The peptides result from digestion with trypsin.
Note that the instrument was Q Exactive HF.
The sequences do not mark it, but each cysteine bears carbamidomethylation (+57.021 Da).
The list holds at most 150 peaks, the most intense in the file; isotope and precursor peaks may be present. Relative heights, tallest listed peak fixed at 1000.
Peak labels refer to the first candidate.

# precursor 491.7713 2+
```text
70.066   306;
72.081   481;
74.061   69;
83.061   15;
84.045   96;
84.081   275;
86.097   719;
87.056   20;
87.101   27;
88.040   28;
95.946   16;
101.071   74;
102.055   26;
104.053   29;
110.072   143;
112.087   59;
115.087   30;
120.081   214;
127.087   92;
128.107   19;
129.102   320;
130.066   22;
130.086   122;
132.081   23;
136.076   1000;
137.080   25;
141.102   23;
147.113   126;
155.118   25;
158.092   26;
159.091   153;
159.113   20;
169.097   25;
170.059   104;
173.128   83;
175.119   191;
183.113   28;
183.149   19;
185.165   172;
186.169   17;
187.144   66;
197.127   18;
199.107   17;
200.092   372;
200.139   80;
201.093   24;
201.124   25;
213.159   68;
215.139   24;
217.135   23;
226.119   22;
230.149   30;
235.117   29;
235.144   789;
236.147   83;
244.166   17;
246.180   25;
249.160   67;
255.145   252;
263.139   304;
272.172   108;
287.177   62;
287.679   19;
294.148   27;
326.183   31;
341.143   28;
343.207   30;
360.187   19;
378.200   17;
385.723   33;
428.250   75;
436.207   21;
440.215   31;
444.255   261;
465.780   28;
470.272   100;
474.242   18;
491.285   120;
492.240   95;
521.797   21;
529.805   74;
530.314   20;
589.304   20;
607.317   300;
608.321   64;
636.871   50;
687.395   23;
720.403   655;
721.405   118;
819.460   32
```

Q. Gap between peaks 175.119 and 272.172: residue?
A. Observed 97.053, residue mass 97.053, matched to proline (P).

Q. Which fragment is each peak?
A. 175.119 y1 | 272.172 y2 | 343.207 y3 | 444.255 y4 | 607.317 y5 | 720.403 y6 | 819.460 y7 | 263.139 b2 | 158.092 y1-17 | 255.145 y2-17 | 326.183 y3-17 | 589.304 y5-18 | 235.144 a2 | 141.102 int. AP-28 | 169.097 int. AP | 185.165 int. VL-28 | 213.159 int. VL | 378.200 int. LYT | 70.066 imm P | 72.081 imm V | 74.061 imm T | 86.097 imm L/I | 112.087 imm R-17 | 136.076 imm Y | 87.101 imm L/I 13C | 137.080 imm Y 13C | 186.169 int. VL-28 13C | 236.147 a2 13C | 608.321 y5 13C | 721.405 y6 13C

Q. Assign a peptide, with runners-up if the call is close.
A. YVLYTAPR
Match probability: 99%

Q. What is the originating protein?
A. DNA replication licensing factor MCM3 (DPMN_068947, A0A9D3Z3D3), residues 358 to 365.